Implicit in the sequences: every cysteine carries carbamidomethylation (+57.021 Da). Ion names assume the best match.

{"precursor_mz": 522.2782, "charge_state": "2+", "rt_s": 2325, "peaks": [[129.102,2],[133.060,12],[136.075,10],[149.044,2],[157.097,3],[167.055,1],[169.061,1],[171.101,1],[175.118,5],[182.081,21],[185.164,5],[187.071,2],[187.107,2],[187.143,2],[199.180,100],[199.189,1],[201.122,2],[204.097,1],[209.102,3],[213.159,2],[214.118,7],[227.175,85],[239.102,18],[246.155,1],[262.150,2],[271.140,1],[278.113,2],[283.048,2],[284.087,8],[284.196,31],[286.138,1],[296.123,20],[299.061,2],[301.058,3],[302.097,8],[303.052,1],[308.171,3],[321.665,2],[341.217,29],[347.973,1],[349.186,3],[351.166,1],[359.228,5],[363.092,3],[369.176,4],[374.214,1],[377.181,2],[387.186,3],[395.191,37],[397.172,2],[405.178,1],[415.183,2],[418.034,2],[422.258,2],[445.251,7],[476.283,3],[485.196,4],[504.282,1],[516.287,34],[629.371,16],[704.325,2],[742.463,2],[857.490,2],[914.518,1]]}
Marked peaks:
169.061 → b2-H2O
175.118 → y1
187.071 → b2
246.155 → y2
284.087 → b3-H2O
302.097 → b3
374.214 → y3
387.186 → a4
397.172 → b4-H2O
415.183 → b4
445.251 → y4
516.287 → y5
629.371 → y6
742.463 → y7
857.490 → y8
Candidate sequences:
1. EGDLIAAQAR	very high
Molecular formula: C43H74N14O16; Calculated monoisotopic mass: 1042.5407 Da; Precursor error: +1.1 ppm; Matched intensity: 17%; Neutral mass: 1042.542 Da

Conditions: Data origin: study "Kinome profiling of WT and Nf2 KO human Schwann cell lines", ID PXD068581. Source organism: Homo sapiens. Peptides were generated by digestion with trypsin. Fragmentation: HCD; instrument: Q Exactive HF.